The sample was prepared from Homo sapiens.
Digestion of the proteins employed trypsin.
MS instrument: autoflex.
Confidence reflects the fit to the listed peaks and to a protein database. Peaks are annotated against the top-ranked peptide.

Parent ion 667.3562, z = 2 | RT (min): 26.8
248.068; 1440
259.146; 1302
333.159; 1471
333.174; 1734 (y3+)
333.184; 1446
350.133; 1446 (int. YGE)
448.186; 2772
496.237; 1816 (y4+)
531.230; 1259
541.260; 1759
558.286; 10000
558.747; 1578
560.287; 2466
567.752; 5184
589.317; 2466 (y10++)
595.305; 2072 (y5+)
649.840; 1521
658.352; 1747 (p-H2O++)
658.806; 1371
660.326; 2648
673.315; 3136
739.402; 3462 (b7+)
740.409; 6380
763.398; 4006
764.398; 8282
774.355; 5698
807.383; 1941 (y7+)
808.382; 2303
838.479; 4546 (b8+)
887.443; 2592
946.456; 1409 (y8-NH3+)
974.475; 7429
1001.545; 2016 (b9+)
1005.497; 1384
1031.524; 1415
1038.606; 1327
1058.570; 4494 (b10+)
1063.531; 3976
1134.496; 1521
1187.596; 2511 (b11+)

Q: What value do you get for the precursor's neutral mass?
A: That works out to 1332.698 Da: (m/z − 1.00728) × 2.

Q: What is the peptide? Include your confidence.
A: GVTLRPDVYGEK 0.99

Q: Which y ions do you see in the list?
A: y3, y4, y5, y7 and y10.

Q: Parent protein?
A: Potassium-transporting ATPase subunit beta (ATP4B, P51164), residues 81 to 92.